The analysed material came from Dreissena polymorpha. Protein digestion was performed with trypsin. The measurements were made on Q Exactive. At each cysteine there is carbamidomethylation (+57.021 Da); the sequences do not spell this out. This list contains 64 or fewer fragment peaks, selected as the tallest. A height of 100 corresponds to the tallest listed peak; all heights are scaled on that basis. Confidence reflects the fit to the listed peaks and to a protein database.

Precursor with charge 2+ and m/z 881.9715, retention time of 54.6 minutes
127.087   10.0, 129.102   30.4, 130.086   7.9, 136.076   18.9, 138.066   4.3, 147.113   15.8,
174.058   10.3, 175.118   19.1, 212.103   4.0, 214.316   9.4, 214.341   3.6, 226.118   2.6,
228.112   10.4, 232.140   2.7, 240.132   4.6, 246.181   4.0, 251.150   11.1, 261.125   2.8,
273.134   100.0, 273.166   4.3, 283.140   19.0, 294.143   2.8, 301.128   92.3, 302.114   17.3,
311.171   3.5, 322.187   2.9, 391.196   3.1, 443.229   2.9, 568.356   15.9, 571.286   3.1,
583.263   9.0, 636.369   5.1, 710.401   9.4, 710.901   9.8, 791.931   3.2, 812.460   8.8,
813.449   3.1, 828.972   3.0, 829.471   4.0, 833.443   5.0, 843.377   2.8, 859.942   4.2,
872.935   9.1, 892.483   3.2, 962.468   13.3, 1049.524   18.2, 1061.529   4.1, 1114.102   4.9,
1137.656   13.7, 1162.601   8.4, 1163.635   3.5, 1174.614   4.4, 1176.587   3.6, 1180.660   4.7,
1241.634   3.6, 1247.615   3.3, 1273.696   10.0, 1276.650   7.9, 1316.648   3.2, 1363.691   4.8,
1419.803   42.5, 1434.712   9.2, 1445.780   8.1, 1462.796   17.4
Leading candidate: HYPGQPYK[Carbamyl]INYLVK, 90%
PTMs: carbamylation on K8; Chemical formula: C84H123N21O21; Theoretical neutral mass: 1761.9202 Da; Mass error: +4.7 ppm; Matched intensity: 49%; Bonds covered: 6 of 13; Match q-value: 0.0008; Source protein: Uncharacterized protein (DPMN_118122, A0A9D4JN80); Taxon: Dreissena polymorpha
Fragment ions: y1-18 at 129.102, y1-17 at 130.086, Imm-Y at 136.076, y1 at 147.113, internal-QP at 226.118, y2 at 246.181, internal-YP at 261.125, a2 at 273.134, internal-PGQ at 283.140, b2 at 301.128, internal-INY at 391.196, b5 at 583.263, y5 at 636.369, b7 at 843.377, y9-17 at 1163.635, y9 at 1180.660, y12-17 at 1445.780, y12 at 1462.796